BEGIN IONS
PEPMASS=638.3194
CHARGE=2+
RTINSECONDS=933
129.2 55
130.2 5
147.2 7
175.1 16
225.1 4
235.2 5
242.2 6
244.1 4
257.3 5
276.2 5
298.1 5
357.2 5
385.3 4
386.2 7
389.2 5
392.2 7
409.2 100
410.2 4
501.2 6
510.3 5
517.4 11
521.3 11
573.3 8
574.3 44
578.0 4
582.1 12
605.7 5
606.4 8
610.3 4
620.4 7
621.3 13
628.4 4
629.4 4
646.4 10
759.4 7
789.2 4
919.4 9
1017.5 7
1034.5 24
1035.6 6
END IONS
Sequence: LKDC[Carbamidomethyl]LENQQK
Certainty: 0.99
PTMs: carbamidomethylation on C4
Calculated monoisotopic mass: 1274.6289 Da
Precursor error: -3.6 ppm
Share of listed intensity explained: 38%
Cleavages seen: 5 of 9
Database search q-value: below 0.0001
Neutral mass: 1274.624 Da
Residues the ladder does not order: C4-L5, E6-Q9
Fragment assignments: 129.2 -> y1-18, 147.2 -> y1, 225.1 -> b2-17, 242.2 -> b2, 257.3 -> y2-18, 357.2 -> b3, 385.3 -> y3-18, 386.2 -> y3-17, 517.4 -> y4 or b4, 582.1 -> y9^2, 628.4 -> y5-18, 646.4 -> y5, 919.4 -> y7, 1017.5 -> y8-17, 1034.5 -> y8, 1035.6 -> y8+i

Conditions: Material from Homo sapiens was analysed. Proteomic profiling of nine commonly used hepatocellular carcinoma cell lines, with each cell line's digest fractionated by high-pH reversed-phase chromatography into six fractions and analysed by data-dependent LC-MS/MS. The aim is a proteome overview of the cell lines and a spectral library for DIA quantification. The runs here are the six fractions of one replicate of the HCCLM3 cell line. Sample conditions: run type: fraction series; strain: HCCLM3; material: cultured cells; health: hepatocellular carcinoma; medium: DMEM with 10% fetal bovine serum; extract: whole-cell lysate tryptic peptides, high-pH reversed-phase fractionated; fraction: 2. The protein sample was treated with trypsin for digestion. The spectra come from Q Exactive HF, and fragmentation was by HCD. Expect fragment mass errors of up to 0.5 m/z.